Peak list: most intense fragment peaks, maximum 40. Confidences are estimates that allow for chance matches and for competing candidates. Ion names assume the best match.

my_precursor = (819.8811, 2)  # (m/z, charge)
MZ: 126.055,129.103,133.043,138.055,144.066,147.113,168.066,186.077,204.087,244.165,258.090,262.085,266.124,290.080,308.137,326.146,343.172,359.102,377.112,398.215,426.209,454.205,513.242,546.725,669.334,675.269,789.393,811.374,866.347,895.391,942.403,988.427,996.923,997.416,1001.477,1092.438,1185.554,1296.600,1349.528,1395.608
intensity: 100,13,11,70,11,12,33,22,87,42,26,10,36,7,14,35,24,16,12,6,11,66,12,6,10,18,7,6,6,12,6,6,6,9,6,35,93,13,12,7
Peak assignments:
| m/z | ion |
|---|---|
| 147.113 | y(1) |
| 244.165 | y(2) |
| 789.393 | y(7) |
| 1001.477 | y(9) |
| 1185.554 | y(11) |
| 326.146 | b(3) |
| 454.205 | b(4) |
| 1395.608 | b(13) |
| 129.103 | y(1)-H2O |
| 1296.600 | y(12)-NH3 |
| 308.137 | b(3)-H2O |
| 426.209 | a(4) |
| 811.374 | p-NH3(2+) |
| 133.043 | imm C(cam) |
Proposed sequence: STHQPSPDGQTC[Carbamidomethyl]VPK
Confidence in the match: strong
Formula: C67H107N21O25S; Calculated monoisotopic mass: 1637.7468 Da; Precursor mass error: +0.5 ppm; Share of listed intensity explained: 36%; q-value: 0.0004; From protein: VSP (GL50803_0050163, A0A644F5S0); Organism: Giardia intestinalis; Order not shown by the fragments: S1-H3, P5-S6, P7-D8, G9-V13

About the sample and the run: The sample was prepared from Giardia lamblia ATCC 50803. Sample conditions: material: trophozoite cells; medium: TYI-S-33; strain: WB-C6; genotype: parental, metronidazole sensitive. Digestion protease: trypsin. These are HCD spectra acquired on Q Exactive Plus.